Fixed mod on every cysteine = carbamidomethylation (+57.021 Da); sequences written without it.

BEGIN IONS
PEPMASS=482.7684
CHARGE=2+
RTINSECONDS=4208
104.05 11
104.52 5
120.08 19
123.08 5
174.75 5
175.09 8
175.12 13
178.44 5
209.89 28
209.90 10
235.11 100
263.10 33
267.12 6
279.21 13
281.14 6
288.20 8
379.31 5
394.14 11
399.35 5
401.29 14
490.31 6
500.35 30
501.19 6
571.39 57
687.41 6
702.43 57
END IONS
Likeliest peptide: DFMAVLLR (confident, 99%)
Calculated monoisotopic mass: 963.5212 Da
Precursor mass error: +1.1 ppm
Bond coverage: 6 of 7
Order taken from the database: D1-F2
Fragment ions:
Imm-M	104.05
Imm-F	120.08
y1	175.12
a2	235.11
b2	263.10
y2	288.20
b3	394.14
y3	401.29
y4	500.35
y5	571.39
y6	702.43

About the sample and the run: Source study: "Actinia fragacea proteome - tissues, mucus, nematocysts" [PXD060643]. Biological source: Actinia fragacea. Sample details: extract: SDT buffer protein extract, trypsin digest. The digesting enzyme was trypsin. The mass spectrometer used for acquisition was Q Exactive HF.